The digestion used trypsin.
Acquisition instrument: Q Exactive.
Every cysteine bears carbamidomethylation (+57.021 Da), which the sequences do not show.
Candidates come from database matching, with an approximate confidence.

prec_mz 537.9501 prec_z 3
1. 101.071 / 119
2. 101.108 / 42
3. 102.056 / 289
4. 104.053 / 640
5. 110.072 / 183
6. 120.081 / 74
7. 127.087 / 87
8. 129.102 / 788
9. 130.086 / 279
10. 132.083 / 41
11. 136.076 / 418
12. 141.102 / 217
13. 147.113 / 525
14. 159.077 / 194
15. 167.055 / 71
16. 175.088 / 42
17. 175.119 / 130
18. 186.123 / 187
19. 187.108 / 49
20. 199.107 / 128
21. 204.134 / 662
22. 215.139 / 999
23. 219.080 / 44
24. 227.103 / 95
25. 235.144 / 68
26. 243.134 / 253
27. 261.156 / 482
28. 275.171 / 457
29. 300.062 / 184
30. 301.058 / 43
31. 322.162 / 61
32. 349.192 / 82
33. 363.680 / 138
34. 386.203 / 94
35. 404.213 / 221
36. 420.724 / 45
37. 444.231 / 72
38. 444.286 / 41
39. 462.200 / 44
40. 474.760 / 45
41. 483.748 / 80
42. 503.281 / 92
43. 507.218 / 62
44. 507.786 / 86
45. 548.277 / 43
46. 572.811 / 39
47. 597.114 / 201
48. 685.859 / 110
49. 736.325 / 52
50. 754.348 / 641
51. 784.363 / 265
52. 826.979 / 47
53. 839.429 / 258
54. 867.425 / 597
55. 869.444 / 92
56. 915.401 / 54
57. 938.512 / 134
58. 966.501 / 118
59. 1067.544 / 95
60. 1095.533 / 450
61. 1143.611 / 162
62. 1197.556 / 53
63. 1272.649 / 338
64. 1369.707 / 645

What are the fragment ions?
- y1 +K, 147.113
- y2 +G, 204.134
- y3 +A, 275.171
- y4 +E, 404.213
- y5 +V, 503.281
- y9++, 507.786
- y10 +E, 1143.611
- y11 +E, 1272.649
- y12 +P, 1369.707
- b2 +LE, 243.134
- y1-H2O, 129.102
- y1-NH3, 130.086
- y2-H2O, 186.123
- y2-NH3, 187.108
- y4-H2O, 386.203
- a2, 215.139
- internal PEERNQ, 754.348
- Q immonium, 101.071
- K immonium, 101.108
- E immonium, 102.056

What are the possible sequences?
LEPEERNQLVEAGK
Assignment confidence: almost certain

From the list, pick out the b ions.
b2.